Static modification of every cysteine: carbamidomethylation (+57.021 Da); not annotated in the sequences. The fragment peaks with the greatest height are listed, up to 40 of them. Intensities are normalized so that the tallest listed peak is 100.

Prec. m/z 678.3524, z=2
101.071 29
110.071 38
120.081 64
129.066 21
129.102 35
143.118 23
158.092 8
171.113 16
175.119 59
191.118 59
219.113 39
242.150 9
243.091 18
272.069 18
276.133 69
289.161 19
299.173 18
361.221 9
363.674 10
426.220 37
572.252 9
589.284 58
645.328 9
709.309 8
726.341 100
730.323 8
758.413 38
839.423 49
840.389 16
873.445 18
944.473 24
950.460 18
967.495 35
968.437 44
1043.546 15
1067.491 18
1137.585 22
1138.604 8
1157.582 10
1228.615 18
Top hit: AFGLQIHYHNR
Chance of being right: 0.99
Modifications: none
Backbone bonds with an ion: 8 of 10
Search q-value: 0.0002
Neutral mass: 1354.690 Da
Stretches of unproven order: A1-F2, L4-Q5
What each peak is: {"imm. Q": 101.071, "imm. H": 110.071, "imm. F": 120.081, "int GL-CO": 143.118, "y1-NH3": 158.092, "int GL": 171.113, "y1": 175.119, "a2": 191.118, "b2": 219.113, "int LQ": 242.150, "b3": 276.133, "y2": 289.161, "int GLQ": 299.173, "y5++": 363.674, "y3": 426.220, "y4-NH3": 572.252, "y4": 589.284, "y5-NH3": 709.309, "y5": 726.341, "y6": 839.423, "y7-NH3": 950.460, "y9": 1137.585}

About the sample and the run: The specimen is from Hyphomicrobium sp. MC8b. Recorded for this sample: strain: MC8b; material: cells; medium: mineral minimal medium; time: exponential phase; genome: PRJEB40967. Peptides were produced with trypsin as the protease. Source instrument: Q Exactive HF.